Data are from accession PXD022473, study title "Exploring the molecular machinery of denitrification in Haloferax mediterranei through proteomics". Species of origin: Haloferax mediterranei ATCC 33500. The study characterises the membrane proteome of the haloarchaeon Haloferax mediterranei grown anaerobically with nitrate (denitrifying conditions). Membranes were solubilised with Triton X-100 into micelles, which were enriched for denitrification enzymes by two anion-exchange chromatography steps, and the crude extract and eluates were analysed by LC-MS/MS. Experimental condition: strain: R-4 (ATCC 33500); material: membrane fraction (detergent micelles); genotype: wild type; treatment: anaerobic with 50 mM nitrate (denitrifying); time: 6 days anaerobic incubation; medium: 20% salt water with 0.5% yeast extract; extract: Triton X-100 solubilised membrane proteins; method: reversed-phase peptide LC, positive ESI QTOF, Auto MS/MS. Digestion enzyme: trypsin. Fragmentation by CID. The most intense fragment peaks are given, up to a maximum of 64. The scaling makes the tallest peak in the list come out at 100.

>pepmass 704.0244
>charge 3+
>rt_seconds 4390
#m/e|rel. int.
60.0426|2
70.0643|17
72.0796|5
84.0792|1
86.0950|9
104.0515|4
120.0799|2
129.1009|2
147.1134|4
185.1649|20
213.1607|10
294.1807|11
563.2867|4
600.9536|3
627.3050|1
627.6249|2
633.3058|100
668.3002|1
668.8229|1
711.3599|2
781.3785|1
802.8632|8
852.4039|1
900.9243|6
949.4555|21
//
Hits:
#1 LVPPGSTTVATMSSPVPGDFK + a sodium ion in place of a proton (+21.982 Da) (site open), 40%
Neutral mass: 2109.051 Da
Peak labels: 633.3058 [y19^3+], 949.4555 [y19^2+], 185.1649 [a2], 70.0643 [Imm-P], 294.1807 [y2], 213.1607 [b2], 86.0950 [Imm-L/I], 900.9243 [y18^2+], 72.0796 [Imm-V], 147.1134 [y1], 104.0515 [Imm-M], 600.9536 [y18^3+], 129.1009 [y1-H2O], 120.0799 [Imm-F], 852.4039 [y17^2+]